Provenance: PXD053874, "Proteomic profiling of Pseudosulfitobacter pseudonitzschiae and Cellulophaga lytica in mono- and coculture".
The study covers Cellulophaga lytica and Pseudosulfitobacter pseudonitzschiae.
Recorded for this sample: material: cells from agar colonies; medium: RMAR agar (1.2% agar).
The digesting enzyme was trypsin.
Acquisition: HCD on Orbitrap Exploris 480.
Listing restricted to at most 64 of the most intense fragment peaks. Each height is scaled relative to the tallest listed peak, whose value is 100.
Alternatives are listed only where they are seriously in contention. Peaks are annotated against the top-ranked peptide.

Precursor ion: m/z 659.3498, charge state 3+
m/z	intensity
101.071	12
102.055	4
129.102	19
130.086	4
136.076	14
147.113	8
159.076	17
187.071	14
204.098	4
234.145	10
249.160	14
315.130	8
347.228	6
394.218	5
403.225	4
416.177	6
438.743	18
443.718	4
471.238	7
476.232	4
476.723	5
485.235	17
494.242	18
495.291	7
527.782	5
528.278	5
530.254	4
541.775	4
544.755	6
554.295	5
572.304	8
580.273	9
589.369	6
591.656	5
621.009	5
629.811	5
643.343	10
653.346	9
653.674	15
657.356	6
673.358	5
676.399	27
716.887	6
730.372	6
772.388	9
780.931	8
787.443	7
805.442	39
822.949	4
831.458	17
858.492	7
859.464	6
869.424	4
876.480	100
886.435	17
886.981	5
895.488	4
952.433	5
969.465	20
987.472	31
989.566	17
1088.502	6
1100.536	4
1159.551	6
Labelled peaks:
* 147.113 = y1 +K
* 234.145 = y2 +S
* 347.228 = y3 +L
* 589.369 = y5 +NK
* 676.399 = y6 +S
* 805.442 = y7 +E
* 403.225 = y7^2
* 876.480 = y8 +A
* 438.743 = y8^2
* 989.566 = y9 +L
* 495.291 = y9^2
* 716.887 = y13^2
* 780.931 = y14^2 +K
* 831.458 = y15^2 +T
* 895.488 = y16^2 +Q
* 621.009 = y17^3 +A
* 187.071 = b2 +DA
* 315.130 = b3 +Q
* 416.177 = b4 +T
* 657.356 = b6 +KL
* 772.388 = b7 +D
* 886.435 = b8 +N
* 443.718 = b8^2
* 987.472 = b9 +T
* 494.242 = b9^2
* 129.102 = y1-H2O
* 130.086 = y1-NH3
* 394.218 = y7-H2O^2
* 859.464 = y8-NH3
* 822.949 = y15-NH3^2
* 886.981 = y16-NH3^2
* 969.465 = b9-H2O
* 485.235 = b9-H2O^2
* 541.775 = b10-H2O^2
* 159.076 = a2
* 653.346 = precursor-H2O^3
* 653.674 = precursor-NH3^3
* 101.071 = imm Q
* 102.055 = imm E
Possible sequences:
1. DAQTKLDNTLAESNKLSK, high
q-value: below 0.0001
Order not fixed by the main ion series: N14-K15